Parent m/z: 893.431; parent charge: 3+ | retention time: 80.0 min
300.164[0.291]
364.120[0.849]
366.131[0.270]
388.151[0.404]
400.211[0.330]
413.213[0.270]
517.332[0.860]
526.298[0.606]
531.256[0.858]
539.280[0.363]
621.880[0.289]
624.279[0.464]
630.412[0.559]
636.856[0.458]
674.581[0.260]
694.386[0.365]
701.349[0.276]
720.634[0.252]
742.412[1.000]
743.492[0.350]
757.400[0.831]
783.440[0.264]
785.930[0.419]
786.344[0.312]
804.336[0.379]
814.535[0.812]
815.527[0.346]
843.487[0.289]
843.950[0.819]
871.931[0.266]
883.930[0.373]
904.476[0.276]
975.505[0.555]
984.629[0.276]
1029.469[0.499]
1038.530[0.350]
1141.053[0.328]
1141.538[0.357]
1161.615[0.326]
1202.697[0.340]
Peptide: GTQLMNGTSMSSPNAC(cam)GGIALILSGLK
Confidence in the match: 0.90
Other contenders: -
Formula: C111H192N32O38S3 | Share of listed intensity explained: 35% | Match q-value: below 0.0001 | Precursor neutral mass: 2677.271 Da
Peak identities:
742.412	y15^2
517.332	y5
531.256	b5
814.535	y8
630.412	y6
636.856	y13^2
785.930	y16^2
743.492	y7
400.211	b4
786.344	b8-17
984.629	y10

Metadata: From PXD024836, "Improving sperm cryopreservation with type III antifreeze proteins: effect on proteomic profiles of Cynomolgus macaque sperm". Sample conditions: organism: Macaca fascicularis; material: sperm. Proteolytic enzyme: trypsin. Acquisition was done on timsTOF Pro.